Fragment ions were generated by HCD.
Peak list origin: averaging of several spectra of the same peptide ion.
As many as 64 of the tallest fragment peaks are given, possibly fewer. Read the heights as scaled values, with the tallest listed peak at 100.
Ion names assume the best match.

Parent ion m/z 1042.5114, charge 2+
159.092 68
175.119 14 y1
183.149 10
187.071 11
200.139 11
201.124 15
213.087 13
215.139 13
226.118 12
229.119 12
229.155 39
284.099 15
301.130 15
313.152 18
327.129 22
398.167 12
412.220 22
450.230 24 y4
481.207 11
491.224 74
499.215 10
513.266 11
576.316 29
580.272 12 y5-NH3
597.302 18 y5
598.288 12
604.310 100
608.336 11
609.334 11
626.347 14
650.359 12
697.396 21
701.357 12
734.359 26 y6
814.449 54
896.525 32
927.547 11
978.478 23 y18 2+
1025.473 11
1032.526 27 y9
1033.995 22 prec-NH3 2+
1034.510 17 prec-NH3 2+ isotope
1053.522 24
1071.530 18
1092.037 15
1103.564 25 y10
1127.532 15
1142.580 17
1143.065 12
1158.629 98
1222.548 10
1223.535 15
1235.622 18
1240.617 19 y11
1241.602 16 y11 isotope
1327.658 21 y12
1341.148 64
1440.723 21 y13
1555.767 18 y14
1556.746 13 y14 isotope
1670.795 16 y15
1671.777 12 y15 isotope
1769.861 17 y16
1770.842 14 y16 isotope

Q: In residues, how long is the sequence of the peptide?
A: Its length is 19 residues.

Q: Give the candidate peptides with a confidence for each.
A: QSVVDDLSHAGQIHFTSSR
Assignment confidence: 99%
Lower-ranked matches: none

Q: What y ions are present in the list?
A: y1, y4, y5, y6, y9, y10, y11, y12, y13, y14, y15, y16 and y18.

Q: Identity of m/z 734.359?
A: The m/z 734.359 peak is y6, meaning the last 6 residues (HFTSSR), charge 1+.